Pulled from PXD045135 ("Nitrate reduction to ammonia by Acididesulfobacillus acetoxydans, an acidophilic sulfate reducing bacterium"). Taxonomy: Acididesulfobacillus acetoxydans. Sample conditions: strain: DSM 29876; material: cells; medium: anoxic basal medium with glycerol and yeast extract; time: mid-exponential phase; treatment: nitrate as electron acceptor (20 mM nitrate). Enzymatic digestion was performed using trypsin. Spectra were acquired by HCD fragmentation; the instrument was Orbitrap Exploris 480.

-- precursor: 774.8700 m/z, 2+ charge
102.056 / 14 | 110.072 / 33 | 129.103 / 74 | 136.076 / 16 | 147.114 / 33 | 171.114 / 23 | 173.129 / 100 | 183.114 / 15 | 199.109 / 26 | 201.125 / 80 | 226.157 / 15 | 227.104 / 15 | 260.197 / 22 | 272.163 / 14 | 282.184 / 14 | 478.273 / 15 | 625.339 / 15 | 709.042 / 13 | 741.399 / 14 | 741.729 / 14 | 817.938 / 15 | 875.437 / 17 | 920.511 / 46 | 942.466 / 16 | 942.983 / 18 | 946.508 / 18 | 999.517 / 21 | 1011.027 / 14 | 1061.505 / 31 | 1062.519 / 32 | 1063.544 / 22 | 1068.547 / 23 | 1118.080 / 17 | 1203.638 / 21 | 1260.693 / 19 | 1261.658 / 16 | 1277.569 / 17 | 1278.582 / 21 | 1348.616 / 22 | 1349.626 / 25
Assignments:
imm. E 102.056
y1-H2O 129.103
imm. Y 136.076
y1 147.114
a2 173.129
b2-H2O 183.114
b2 201.125
y2 260.197
b3 272.163
y4 478.273
y5 625.339
y7 875.437
y9 1061.505
y11 1277.569
y11 isotope 1278.582
y12 1348.616
y12 isotope 1349.626
Proposed peptide: SIASEGESYFSMIK, probability 99%
Mods: none; Molecular formula: C68H105N15O24S; Explained intensity: 53%; Bond coverage: 8 of 13; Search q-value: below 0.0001; Protein: Periplasmic dipeptide transport protein (DEACI_3319, A0A8S0X6L4); Protein positions: 143-156; Residues the ladder does not order: S1-I2, S4-E5, G6-E7, S8-Y9, S11-M12